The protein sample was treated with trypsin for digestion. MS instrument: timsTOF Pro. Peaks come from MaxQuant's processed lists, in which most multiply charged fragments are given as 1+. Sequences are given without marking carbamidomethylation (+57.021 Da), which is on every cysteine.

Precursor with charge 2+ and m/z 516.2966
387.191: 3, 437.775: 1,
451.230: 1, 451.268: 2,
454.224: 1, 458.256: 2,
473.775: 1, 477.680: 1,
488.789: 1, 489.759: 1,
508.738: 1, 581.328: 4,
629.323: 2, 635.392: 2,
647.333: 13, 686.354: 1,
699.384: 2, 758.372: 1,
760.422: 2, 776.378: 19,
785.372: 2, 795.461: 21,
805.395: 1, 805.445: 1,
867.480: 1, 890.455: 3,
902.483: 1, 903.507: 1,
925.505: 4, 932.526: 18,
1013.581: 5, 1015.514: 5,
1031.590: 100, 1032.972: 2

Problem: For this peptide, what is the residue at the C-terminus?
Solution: Lysine, symbol K.

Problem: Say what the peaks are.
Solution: 581.328 is y5; 795.461 is y6 +K[+86.0368]; 932.526 is y7 +H; 451.268 is b3 +VHK[+86.0368]; 635.392 is b5 +AL; 458.256 is y7-NH3^2+; 867.480 is b7-H2O; 1031.590 is precursor

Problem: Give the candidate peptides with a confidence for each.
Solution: VHK[+86.0368]ALYSK (prob. 90%)

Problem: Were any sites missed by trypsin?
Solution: Zero missed sites.

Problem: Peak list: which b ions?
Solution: b3 and b5.